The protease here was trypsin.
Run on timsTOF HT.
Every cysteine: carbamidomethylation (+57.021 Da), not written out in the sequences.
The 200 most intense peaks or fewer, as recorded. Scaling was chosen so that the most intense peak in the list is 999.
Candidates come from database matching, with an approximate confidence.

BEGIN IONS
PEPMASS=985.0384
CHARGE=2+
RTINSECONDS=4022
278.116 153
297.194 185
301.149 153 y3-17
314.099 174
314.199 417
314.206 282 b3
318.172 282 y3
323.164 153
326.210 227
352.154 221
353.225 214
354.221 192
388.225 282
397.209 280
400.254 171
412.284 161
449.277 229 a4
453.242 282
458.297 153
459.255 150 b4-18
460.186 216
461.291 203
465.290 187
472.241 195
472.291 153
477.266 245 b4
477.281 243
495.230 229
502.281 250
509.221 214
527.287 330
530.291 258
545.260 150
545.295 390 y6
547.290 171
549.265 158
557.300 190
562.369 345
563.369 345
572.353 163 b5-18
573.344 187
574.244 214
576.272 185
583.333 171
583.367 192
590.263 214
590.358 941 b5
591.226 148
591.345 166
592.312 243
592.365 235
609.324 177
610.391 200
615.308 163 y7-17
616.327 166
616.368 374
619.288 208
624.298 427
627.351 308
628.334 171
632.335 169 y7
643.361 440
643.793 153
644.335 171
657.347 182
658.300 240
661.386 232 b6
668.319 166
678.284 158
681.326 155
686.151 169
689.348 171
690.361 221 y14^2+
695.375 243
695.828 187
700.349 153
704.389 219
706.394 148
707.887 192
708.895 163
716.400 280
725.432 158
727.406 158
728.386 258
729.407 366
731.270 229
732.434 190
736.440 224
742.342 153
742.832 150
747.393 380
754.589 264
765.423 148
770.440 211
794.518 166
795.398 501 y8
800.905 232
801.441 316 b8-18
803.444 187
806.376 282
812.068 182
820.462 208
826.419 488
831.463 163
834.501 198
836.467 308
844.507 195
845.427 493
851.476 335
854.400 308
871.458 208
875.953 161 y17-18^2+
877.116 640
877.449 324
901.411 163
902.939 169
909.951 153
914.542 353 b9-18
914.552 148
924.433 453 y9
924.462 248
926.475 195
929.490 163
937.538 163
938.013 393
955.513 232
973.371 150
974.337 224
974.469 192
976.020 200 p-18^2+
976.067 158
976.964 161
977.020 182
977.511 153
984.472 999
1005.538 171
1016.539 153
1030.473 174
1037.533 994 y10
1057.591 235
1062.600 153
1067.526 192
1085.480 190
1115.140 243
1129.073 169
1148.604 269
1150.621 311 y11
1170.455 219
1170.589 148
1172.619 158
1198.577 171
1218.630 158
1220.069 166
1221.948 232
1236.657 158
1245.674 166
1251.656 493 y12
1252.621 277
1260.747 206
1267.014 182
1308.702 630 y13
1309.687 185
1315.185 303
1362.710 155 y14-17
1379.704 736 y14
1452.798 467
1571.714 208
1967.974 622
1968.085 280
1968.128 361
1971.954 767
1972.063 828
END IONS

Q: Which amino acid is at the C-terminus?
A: Lysine, K.

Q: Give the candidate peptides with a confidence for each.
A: SILYLAGTILEYSGGLNGK - 99%

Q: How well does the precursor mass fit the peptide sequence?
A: The computed m/z is 985.0357; the error is therefore +2.8 ppm.